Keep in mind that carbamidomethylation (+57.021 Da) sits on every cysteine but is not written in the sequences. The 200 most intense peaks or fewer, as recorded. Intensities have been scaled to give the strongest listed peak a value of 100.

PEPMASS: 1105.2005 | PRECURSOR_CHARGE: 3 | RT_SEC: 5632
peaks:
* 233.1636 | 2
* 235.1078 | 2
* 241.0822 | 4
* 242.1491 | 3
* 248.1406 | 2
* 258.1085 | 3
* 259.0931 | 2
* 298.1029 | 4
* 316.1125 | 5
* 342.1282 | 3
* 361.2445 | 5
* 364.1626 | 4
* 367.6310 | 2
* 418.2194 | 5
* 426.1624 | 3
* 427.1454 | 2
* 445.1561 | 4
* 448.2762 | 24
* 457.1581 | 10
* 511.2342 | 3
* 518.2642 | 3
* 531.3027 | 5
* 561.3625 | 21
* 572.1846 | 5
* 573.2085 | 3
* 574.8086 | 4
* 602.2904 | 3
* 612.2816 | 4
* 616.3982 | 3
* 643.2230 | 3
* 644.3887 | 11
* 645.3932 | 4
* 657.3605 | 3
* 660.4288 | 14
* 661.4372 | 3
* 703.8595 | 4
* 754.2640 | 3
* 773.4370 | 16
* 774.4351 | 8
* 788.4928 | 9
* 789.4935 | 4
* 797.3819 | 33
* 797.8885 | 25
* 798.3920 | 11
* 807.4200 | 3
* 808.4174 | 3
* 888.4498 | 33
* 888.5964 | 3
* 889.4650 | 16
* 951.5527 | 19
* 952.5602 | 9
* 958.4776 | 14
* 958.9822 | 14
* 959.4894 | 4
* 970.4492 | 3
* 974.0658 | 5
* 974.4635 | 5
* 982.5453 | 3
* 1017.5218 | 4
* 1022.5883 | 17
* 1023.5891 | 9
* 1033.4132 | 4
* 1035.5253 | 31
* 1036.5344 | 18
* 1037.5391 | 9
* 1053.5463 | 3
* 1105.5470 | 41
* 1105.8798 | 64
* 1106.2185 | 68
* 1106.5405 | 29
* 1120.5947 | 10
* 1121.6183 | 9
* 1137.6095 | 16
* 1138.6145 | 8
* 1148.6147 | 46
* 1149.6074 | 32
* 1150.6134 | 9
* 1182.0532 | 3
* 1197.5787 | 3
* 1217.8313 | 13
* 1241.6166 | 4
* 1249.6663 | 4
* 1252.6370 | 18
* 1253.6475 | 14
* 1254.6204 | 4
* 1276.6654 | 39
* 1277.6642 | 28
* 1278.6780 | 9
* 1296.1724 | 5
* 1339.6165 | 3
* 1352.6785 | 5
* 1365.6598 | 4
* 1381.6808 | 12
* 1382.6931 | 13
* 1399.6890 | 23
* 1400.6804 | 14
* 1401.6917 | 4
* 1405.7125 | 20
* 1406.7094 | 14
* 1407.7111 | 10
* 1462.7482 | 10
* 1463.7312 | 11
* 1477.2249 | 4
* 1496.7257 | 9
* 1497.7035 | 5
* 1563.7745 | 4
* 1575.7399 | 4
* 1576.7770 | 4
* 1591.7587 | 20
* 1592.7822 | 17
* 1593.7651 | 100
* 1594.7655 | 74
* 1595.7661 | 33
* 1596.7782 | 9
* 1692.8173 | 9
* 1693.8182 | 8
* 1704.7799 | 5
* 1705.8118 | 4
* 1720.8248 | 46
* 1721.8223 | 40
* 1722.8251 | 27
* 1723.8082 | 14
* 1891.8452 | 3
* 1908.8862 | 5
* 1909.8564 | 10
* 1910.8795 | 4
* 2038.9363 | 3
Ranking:
  FNRLLEDFLQEGEEPDEDDAYQVLSTLK (very high)
Chemical formula: C146H221N35O53; Theoretical neutral mass: 3312.5674 Da; Mass error: +3.7 ppm; Intensity explained: 67%; Bonds covered: 23 of 27; Protein match: Cohesin subunit SA-2 (STAG2, Q8N3U4); Residues: 665-692; Protein's organism: Homo sapiens; Neutral mass: 3312.580 Da
Peak assignments: [(235.1078, "internal AY"), (241.0822, "internal EE-H2O"), (242.1491, "internal LQ"), (258.1085, "internal QE"), (259.0931, "internal EE"), (298.1029, "internal EGE-H2O"), (316.1125, "internal EGE"), (342.1282, "internal EPD"), (361.2445, "y3"), (418.2194, "b3"), (445.1561, "internal EGEE"), (448.2762, "y4"), (457.1581, "internal PDED"), (518.2642, "b8(2+)"), (531.3027, "b4"), (561.3625, "y5"), (572.1846, "internal PDEDD"), (574.8086, "b9(2+)"), (643.2230, "internal PDEDDA"), (644.3887, "b5"), (645.3932, "b5 M+1"), (660.4288, "y6"), (661.4372, "y6 M+1"), (773.4370, "b6"), (774.4351, "b6 M+1"), (788.4928, "y7"), (789.4935, "y7 M+1"), (797.3819, "y14(2+)"), (797.8885, "y14(2+) M+1"), (798.3920, "y14(2+) M+2"), (888.4498, "b7"), (951.5527, "y8"), (952.5602, "y8 M+1"), (1017.5218, "b8-H2O"), (1022.5883, "y9"), (1023.5891, "y9 M+1"), (1035.5253, "b8"), (1036.5344, "b8 M+1"), (1037.5391, "b8 M+2"), (1120.5947, "y10-NH3"), (1137.6095, "y10"), (1138.6145, "y10 M+1"), (1148.6147, "b9"), (1252.6370, "y11"), (1253.6475, "y11 M+1"), (1276.6654, "b10"), (1277.6642, "b10 M+1"), (1278.6780, "b10 M+2"), (1381.6808, "y12"), (1382.6931, "y12 M+1"), (1405.7125, "b11"), (1406.7094, "b11 M+1"), (1407.7111, "b11 M+2"), (1462.7482, "b12"), (1496.7257, "y13"), (1563.7745, "a13"), (1575.7399, "y14-H2O"), (1591.7587, "b13"), (1593.7651, "y14"), (1594.7655, "y14 M+1"), (1595.7661, "y14 M+2"), (1596.7782, "y14 M+3"), (1692.8173, "a14"), (1693.8182, "a14 M+1"), (1704.7799, "y15-H2O"), (1705.8118, "y15-NH3"), (1720.8248, "b14"), (1721.8223, "b14 M+1"), (1722.8251, "b14 M+2"), (1891.8452, "y17-NH3"), (1908.8862, "y17")]

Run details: The sample is from Homo sapiens. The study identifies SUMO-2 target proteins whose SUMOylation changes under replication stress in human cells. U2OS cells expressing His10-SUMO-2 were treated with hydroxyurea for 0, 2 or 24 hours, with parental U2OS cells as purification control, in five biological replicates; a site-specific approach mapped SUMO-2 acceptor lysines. Conditions of this sample: strain: U2OS; treatment: hydroxyurea; time: 24 h; extract: His10-SUMO-2 conjugate purification (denaturing). Digestion enzyme: trypsin. The data were collected using HCD fragmentation.